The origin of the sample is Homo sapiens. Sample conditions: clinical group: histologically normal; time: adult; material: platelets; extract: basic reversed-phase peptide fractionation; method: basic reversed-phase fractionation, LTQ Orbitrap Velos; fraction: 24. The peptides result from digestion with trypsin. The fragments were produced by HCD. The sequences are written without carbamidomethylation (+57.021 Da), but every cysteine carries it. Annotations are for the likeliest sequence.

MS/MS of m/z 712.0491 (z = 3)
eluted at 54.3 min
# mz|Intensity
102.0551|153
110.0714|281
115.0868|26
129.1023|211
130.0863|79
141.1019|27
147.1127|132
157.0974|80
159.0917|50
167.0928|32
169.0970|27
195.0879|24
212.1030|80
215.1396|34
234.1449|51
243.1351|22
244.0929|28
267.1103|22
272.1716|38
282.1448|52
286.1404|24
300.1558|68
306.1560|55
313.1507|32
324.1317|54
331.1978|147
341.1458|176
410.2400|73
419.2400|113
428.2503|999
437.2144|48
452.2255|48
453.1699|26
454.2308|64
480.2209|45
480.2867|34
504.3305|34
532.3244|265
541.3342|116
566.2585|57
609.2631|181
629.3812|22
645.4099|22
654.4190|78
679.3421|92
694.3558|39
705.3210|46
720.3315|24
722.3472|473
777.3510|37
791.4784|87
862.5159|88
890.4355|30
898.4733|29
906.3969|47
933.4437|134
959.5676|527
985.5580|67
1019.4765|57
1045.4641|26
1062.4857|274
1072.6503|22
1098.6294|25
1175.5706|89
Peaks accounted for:
147.11,y1
234.14,y2
331.20,y3
428.25,y4
541.33,y5
654.42,y6
791.48,y7
862.52,y8
959.57,y9
480.29,y9(2+)
1072.65,y10
157.10,b1
286.14,b2
480.22,b4
609.26,b5
722.35,b6
933.44,b8
1062.49,b9
1175.57,b10
130.09,y1-NH3
410.24,y4-H2O
1045.46,b9-NH3
129.10,a1
452.23,a4
694.36,a6
141.10,internal-PA-CO
167.09,internal-GH-CO
169.10,internal-PA
195.09,internal-GH
212.10,internal-PN
215.14,internal-EL-CO
243.14,internal-EL
244.09,internal-NE
267.11,internal-HE
282.14,internal-PPS
306.16,internal-PAH
324.13,internal-EGH
341.15,internal-PNE
419.24,internal-LPAH
437.21,internal-GHEL
453.17,internal-EGHE
454.23,internal-ELPN
532.32,internal-PAHLL
629.38,internal-PAHLLP
102.06,immonium E
110.07,immonium H
Top hit: [Carbamyl]-LEGHELPNELPAHLLPPSK
Confidence: 99%
PTMs: carbamylation on the N-terminus; Molecular formula: C96H152N26O29; Error: +1.7 ppm; Protein: EH domain-containing protein 3 (EHD3, Q9NZN3); Position in protein: 512-530; Species: Homo sapiens; Residues whose order the peaks leave open: G3-H4, P7-N8